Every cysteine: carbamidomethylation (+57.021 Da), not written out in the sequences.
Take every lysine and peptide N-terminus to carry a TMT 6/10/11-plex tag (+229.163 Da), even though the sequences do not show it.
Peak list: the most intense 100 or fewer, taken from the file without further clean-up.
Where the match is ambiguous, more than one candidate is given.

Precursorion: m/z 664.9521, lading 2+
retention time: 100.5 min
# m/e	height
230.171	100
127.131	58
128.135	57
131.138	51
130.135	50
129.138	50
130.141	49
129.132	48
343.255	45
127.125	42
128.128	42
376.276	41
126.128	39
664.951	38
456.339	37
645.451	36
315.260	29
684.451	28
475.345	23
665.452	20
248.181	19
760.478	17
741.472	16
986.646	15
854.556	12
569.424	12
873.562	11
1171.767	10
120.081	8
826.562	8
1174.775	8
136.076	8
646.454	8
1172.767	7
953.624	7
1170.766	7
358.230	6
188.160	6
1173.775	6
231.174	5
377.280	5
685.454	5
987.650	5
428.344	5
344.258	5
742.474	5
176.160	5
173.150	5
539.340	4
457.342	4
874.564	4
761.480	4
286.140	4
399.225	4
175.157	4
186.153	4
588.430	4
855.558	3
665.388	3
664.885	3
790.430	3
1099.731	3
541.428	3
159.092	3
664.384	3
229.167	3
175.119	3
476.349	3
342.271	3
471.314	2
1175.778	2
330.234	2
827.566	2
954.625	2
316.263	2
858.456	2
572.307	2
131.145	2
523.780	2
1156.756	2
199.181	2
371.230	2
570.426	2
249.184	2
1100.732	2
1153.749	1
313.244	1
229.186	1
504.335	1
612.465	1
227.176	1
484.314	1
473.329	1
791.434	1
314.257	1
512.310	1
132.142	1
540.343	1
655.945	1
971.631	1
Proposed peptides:
1. ILIDGIVK - 99%
Calculated monoisotopic mass: 1327.8845 Da
Mass error: +3.9 ppm
Matched intensity: 86%
Bond coverage: 7 of 7
From protein: Sodium channel regulatory subunit beta-4 (Scn4b, Q7M729)
Location: 78-85
Order not shown by the fragments: none
Peak labels: 376.276 y1, 475.345 y2, 588.430 y3, 645.451 y4, 760.478 y5, 873.562 y6, 986.646 y7, 343.255 b1, 456.339 b2, 569.424 b3, 684.451 b4, 741.472 b5, 854.556 b6, 953.624 b7, 315.260 a1, 428.344 a2, 541.428 a3, 826.562 a6, 655.945 precursor-H2O 2+, 664.951 precursor 2+, 199.181 internal LI-CO, 227.176 internal LI, 286.140 internal IDG, 399.225 internal LIDG, 230.171 intact tag, 126.128 tag reporter, 127.125 tag reporter, 127.131 tag reporter, 128.128 tag reporter, 128.135 tag reporter, 129.132 tag reporter, 129.138 tag reporter, 130.135 tag reporter, 130.141 tag reporter, 131.138 tag reporter, 131.145 tag reporter, 132.142 tag reporter M+1, 231.174 intact tag M+1, 316.263 a1 M+1, 344.258 b1 M+1, 377.280 y1 M+1, 457.342 b2 M+1, 476.349 y2 M+1, 570.426 b3 M+1, 646.454 y4 M+1, 665.452 precursor 2+ M+1, 685.454 b4 M+1, 742.474 b5 M+1, 761.480 y5 M+1, 827.566 a6 M+1, 855.558 b6 M+1, 874.564 y6 M+1, 954.625 b7 M+1, 987.650 y7 M+1

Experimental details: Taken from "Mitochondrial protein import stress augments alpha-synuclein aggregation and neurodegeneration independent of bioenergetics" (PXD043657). Organism: Mus musculus. The digestion used trypsin. Run on Orbitrap Fusion Lumos.